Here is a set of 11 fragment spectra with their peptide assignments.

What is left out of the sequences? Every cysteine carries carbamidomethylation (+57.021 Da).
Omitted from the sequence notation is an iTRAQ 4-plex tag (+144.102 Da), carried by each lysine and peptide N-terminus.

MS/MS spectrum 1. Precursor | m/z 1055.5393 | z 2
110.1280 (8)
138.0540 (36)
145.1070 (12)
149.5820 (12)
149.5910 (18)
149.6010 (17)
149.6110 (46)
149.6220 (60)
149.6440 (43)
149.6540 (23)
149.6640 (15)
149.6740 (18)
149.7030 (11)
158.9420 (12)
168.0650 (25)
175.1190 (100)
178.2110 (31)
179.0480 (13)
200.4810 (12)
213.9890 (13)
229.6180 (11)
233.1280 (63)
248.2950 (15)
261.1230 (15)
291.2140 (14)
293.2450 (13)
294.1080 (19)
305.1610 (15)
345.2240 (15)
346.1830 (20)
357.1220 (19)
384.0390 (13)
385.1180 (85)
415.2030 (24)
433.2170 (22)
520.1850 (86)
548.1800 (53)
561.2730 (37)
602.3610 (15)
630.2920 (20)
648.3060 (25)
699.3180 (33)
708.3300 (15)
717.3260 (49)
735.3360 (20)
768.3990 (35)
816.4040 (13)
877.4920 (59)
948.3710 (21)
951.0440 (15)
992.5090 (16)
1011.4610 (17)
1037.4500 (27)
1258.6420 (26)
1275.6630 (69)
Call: GSGSQSSVPSVDQFTGVGIR at M+1 - 99%
Protein: Structural maintenance of chromosomes protein 3 (Smc3, Q9CW03)
Ion assignments:
mz,ion
175.1190,y1
345.2240,y3
346.1830,b3
415.2030,b4-H2O
433.2170,b4
561.2730,b5
602.3610,y6
630.2920,b6-H2O
648.3060,b6
717.3260,b7-H2O
735.3360,b7
816.4040,b8-H2O
877.4920,y8
992.5090,y9
1258.6420,y12-NH3
1275.6630,y12

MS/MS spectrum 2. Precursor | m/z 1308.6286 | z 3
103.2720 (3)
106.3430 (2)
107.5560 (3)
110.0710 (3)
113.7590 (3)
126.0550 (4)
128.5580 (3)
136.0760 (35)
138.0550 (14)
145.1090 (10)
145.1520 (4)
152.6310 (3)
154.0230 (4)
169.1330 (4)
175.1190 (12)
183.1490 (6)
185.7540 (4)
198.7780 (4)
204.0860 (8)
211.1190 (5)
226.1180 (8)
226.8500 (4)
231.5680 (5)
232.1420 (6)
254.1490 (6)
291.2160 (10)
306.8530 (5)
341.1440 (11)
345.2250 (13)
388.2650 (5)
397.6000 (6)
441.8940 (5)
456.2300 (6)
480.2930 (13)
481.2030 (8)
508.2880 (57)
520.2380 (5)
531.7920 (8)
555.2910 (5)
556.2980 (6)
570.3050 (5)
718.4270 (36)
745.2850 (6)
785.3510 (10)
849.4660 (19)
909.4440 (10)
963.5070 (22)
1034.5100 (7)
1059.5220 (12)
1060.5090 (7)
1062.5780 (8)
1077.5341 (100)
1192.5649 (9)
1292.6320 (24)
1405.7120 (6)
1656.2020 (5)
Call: SLYPLMNVDDLYGTLYVPQDGTMDPAGTCTTLTR at M+1 - 90%
Protein: Sarcosine dehydrogenase, mitochondrial (Sardh, Q99LB7)
Ion assignments:
mz,ion
136.0760,imm. Y
145.1090,cleaved tag
175.1190,y1
226.1180,internal PQ
232.1420,b1
341.1440,internal PQD
345.2250,b2
456.2300,internal PLMN
480.2930,a3
508.2880,b3
718.4270,b5
849.4660,b6
909.4440,y8
963.5070,b7
1059.5220,y10-H2O
1060.5090,y10-NH3
1062.5780,b8
1077.5341,y10
1192.5649,y11
1292.6320,b10
1405.7120,b11

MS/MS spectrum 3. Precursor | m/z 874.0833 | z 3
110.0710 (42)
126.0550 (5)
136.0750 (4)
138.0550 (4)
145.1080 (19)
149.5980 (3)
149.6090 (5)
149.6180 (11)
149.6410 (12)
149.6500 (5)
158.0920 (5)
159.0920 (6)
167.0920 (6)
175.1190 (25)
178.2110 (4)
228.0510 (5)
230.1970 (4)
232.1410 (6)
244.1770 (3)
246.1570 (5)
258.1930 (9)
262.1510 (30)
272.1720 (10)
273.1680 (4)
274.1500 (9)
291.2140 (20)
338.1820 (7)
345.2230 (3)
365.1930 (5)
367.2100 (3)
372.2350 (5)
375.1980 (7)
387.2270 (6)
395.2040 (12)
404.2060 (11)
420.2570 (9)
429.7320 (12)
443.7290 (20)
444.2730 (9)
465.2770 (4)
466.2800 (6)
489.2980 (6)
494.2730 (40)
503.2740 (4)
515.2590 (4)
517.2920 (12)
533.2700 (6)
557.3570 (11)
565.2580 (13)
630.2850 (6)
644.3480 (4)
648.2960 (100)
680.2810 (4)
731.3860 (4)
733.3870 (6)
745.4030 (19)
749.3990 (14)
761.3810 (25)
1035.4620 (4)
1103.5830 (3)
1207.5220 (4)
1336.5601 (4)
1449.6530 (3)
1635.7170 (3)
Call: SYVPTGHVWLEGDNLQN[Deamidated]STDSR - 98%
Protein: Mitochondrial inner membrane protease subunit 1 (Immp1l, Q9CQU8)
Ion assignments:
mz,ion
110.0710,imm. H
136.0750,imm. Y
145.1080,cleaved tag
158.0920,y1-NH3
159.0920,imm. W
175.1190,y1
232.1410,b1
262.1510,y2
367.2100,a2
395.2040,b2
443.7290,b7(2+)
466.2800,a3
494.2730,b3
565.2580,y5
680.2810,y6
731.3860,b6-H2O
749.3990,b6
1035.4620,y9
1207.5220,y11
1336.5601,y12
1449.6530,y13
1635.7170,y14

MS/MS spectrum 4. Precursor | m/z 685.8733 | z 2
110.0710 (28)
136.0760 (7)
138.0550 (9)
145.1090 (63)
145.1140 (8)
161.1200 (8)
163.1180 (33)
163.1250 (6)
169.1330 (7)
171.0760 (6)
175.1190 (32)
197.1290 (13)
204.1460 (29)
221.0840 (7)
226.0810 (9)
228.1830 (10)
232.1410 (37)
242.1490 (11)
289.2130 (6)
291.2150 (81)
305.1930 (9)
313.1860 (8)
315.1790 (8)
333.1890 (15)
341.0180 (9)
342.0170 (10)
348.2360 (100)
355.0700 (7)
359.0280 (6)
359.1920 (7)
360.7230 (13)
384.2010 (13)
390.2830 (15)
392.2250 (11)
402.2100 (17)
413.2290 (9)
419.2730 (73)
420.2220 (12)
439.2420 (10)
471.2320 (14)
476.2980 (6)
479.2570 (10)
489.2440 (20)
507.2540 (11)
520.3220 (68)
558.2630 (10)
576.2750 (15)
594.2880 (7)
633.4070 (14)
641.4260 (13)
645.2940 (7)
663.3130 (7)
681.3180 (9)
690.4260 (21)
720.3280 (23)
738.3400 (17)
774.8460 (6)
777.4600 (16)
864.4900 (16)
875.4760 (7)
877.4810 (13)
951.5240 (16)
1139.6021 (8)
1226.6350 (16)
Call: STSSSSGLTAGK - 99%
Protein: MICOS complex subunit Mic60 (Immt, Q8CAQ8)
Ion assignments:
mz,ion
145.1090,cleaved tag
204.1460,a1
232.1410,b1
291.2150,y1
305.1930,a2
315.1790,b2-H2O
333.1890,b2
348.2360,y2
359.1920,internal SGLT
392.2250,a3
402.2100,b3-H2O
419.2730,y3
420.2220,b3
479.2570,a4
489.2440,b4-H2O
507.2540,b4
520.3220,y4
576.2750,b5-H2O
594.2880,b5
633.4070,y5
663.3130,b6-H2O
681.3180,b6
690.4260,y6
720.3280,b7-H2O
738.3400,b7
777.4600,y7
864.4900,y8
951.5240,y9
1139.6021,y11

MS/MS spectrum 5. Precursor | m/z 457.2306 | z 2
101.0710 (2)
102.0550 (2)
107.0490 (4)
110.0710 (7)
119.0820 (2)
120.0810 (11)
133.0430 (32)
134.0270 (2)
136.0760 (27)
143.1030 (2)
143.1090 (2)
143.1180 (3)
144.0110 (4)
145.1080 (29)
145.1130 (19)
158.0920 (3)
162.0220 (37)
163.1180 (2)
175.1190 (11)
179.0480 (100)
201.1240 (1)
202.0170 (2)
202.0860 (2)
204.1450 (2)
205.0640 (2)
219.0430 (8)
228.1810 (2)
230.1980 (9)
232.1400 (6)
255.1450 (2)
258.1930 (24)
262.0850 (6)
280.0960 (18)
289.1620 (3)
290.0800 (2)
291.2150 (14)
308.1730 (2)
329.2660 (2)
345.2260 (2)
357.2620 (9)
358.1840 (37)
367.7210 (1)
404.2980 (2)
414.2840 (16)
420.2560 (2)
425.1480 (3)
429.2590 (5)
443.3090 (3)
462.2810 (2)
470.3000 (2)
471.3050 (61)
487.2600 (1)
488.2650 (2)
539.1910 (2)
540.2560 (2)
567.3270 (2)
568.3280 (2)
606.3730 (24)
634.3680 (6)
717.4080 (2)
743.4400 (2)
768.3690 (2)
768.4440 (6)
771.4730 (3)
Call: IVGGYTC - 99%
Ion assignments:
mz,ion
133.0430,imm. C(cam)
136.0760,imm. Y
145.1080,cleaved tag
179.0480,y1
230.1980,a1
258.1930,b1
262.0850,y2-H2O
280.0960,y2
329.2660,a2
357.2620,b2
414.2840,b3
425.1480,y3-H2O
443.3090,a4
471.3050,b4
539.1910,y5-H2O
606.3730,a5
634.3680,b5
717.4080,b6-H2O

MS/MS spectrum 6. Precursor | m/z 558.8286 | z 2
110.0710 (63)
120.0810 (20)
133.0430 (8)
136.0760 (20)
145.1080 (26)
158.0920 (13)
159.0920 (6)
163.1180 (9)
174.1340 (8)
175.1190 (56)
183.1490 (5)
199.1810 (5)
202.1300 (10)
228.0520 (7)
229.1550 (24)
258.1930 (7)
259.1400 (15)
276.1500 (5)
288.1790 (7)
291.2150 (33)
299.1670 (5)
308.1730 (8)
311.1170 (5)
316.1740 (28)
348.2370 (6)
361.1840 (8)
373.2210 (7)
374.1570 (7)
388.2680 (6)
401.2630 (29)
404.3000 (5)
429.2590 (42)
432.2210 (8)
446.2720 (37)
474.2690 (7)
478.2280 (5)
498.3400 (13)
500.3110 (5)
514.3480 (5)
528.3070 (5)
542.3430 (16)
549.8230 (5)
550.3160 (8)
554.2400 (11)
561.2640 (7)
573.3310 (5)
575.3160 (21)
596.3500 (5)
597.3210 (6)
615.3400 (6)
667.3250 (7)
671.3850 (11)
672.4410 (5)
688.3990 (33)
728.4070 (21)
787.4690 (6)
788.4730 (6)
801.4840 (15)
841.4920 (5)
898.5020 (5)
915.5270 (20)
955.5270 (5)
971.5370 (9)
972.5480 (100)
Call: GNLLEGLTR - 99%
Protein: Sperm surface protein Sp17 (Spa17, Q62252)
Ion assignments:
mz,ion
145.1080,cleaved tag
158.0920,y1-NH3
174.1340,a1
175.1190,y1
202.1300,b1
259.1400,y2-NH3
288.1790,a2
316.1740,b2
401.2630,a3
429.2590,b3
446.2720,y4
514.3480,a4
542.3430,b4
549.8230,prec-H2O(2+)
550.3160,prec-NH3(2+)
575.3160,y5
671.3850,b5
688.3990,y6
728.4070,b6
801.4840,y7
841.4920,b7
898.5020,y8-NH3
915.5270,y8

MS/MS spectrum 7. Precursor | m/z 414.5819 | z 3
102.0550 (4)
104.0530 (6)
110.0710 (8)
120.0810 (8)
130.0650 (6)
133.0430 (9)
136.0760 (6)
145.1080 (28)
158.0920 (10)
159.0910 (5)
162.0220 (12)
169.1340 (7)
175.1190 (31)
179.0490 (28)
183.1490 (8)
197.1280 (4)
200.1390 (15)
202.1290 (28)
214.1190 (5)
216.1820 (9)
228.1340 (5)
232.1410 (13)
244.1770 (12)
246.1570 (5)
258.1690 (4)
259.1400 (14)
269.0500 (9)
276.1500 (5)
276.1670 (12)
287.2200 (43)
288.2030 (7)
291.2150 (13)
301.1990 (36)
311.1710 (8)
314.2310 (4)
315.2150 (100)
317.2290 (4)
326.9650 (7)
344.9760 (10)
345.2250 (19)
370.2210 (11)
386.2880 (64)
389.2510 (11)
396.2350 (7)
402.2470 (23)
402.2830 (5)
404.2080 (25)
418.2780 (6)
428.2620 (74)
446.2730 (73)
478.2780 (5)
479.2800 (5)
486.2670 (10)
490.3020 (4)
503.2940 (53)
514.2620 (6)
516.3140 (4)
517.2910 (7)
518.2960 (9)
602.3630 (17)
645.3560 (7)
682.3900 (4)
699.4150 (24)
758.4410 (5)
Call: SLTPPVNITR - 99%
Protein: Alpha-N-acetylgalactosaminide alpha-2,6-sialyltransferase 2 (St6galnac2, C0J8I2)
Ion assignments:
mz,ion
145.1080,cleaved tag
158.0920,y1-NH3
175.1190,y1
232.1410,b1
259.1400,y2-NH3
276.1670,y2
311.1710,internal PVN
317.2290,a2
345.2250,b2
389.2510,y3
418.2780,a3
428.2620,b3-H2O
446.2730,b3
486.2670,y4-NH3
503.2940,y4
602.3630,y5
682.3900,y6-NH3
699.4150,y6

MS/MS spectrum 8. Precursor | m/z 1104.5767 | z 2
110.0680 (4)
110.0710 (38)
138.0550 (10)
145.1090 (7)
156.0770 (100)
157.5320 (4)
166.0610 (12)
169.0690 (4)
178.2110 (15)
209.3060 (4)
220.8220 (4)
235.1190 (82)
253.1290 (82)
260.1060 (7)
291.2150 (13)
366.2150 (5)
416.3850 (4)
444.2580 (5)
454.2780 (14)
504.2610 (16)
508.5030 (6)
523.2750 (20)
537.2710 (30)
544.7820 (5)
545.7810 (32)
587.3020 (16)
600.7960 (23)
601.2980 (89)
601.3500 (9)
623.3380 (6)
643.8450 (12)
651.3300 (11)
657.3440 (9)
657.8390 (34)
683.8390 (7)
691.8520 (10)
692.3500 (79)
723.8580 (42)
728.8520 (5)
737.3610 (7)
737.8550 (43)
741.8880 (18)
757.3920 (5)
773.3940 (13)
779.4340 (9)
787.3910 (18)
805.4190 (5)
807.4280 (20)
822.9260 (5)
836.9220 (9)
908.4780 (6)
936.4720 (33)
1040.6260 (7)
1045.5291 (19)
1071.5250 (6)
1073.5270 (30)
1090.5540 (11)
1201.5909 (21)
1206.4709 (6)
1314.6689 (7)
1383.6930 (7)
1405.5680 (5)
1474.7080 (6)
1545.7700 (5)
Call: KTCEEHQLCVVAVLPH - 99%
Protein: Protein disulfide-isomerase A6 (Pdia6, Q922R8)
Ion assignments:
mz,ion
110.0710,imm. H
145.1090,cleaved tag
156.0770,y1
235.1190,y2-H2O
253.1290,y2
260.1060,internal CV
366.2150,y3
657.8390,b8(2+)
728.8520,b9-H2O(2+)
737.8550,b9(2+)
779.4340,a4
787.3910,b10(2+)
807.4280,b4
836.9220,b11(2+)
908.4780,a5
936.4720,b5
1045.5291,a6
1073.5270,b6
1201.5909,b7
1314.6689,b8
1474.7080,b9

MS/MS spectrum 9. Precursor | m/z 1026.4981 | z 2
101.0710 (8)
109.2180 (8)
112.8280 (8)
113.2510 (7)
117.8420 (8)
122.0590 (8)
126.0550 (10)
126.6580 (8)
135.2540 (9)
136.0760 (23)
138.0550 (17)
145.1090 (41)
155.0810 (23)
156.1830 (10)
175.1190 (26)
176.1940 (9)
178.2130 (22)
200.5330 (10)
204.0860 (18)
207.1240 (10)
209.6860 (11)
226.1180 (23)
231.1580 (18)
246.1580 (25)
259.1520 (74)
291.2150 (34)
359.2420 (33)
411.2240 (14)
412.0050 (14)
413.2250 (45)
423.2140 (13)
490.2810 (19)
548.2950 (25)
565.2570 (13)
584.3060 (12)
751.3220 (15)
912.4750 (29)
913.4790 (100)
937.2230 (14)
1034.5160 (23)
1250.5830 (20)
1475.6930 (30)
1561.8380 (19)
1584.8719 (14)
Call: NPGYPQSEGLLGECMVR at M+1 - 99%
Protein: Endophilin-A2 (Sh3gl1, Q62419)
Ion assignments:
mz,ion
101.0710,imm. Q
136.0760,imm. Y
145.1090,cleaved tag
175.1190,y1
231.1580,a1
259.1520,b1
413.2250,b3
565.2570,y4
751.3220,y6
1034.5160,y9
1250.5830,y11
1475.6930,y13

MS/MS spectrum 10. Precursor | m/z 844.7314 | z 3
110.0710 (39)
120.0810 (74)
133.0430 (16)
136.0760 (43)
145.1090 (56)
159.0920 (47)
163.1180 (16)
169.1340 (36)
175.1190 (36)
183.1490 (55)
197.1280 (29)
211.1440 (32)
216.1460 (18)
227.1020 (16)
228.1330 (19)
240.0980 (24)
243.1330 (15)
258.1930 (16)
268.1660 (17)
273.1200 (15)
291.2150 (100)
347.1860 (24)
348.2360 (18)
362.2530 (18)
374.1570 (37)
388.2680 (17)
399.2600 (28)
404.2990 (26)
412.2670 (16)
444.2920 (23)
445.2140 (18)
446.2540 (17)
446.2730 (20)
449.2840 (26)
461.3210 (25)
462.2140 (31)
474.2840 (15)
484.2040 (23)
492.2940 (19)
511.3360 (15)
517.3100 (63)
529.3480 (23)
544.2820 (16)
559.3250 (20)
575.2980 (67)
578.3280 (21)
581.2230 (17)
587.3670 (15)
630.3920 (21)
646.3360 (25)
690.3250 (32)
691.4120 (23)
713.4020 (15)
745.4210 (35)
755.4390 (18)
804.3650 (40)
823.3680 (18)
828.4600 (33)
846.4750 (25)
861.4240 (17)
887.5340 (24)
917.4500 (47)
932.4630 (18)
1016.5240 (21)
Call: IFSLCCWDCEEPVIESAK at M+1 - 90%
Protein: Testis expressed 48 (Tex48, Q9DA81)
Ion assignments:
mz,ion
120.0810,imm. F
133.0430,imm. C(cam)
145.1090,cleaved tag
159.0920,imm. W
258.1930,b1
291.2150,y1
362.2530,y2
449.2840,y3
474.2840,b3-H2O
492.2940,b3
578.3280,y4
587.3670,b4-H2O
691.4120,y5
887.5340,y7

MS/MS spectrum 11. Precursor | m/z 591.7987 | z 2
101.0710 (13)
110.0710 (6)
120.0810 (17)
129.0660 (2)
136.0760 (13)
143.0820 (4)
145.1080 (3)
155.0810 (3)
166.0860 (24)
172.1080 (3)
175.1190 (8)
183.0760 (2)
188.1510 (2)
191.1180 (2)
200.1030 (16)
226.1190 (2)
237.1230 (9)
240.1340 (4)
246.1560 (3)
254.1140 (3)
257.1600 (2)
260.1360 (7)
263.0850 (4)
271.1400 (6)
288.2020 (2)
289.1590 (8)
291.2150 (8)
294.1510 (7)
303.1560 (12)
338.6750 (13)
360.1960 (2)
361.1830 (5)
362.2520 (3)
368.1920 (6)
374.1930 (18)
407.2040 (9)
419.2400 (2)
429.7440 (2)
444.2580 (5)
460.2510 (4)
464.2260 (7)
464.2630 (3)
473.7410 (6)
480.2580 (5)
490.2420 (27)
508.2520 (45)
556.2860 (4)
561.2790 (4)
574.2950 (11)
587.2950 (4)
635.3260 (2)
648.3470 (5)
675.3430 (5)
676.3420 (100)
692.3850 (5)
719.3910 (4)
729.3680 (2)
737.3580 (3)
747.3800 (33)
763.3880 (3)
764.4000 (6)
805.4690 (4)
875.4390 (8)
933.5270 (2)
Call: DFTPAAQAAF - 99%
Ion assignments:
mz,ion
101.0710,imm. Q
120.0810,imm. F
143.0820,internal AA
145.1080,cleaved tag
166.0860,y1
172.1080,internal AQ-CO
200.1030,internal AQ
237.1230,y2
240.1340,internal PAA
260.1360,b1
271.1400,internal AAQ
368.1920,internal PAAQ
407.2040,b2
480.2580,a3
490.2420,b3-H2O
508.2520,b3
587.2950,b4-H2O
648.3470,a5
675.3430,y7
676.3420,b5
729.3680,b6-H2O
747.3800,b6
875.4390,b7

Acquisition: Sample species: Mus musculus. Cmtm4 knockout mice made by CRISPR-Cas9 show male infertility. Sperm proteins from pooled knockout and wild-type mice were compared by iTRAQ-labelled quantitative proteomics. Recorded for this sample: material: sperm; itraq mix: Cmtm4 knockout and wild type. Cleavage enzyme: trypsin. Measured on Q Exactive.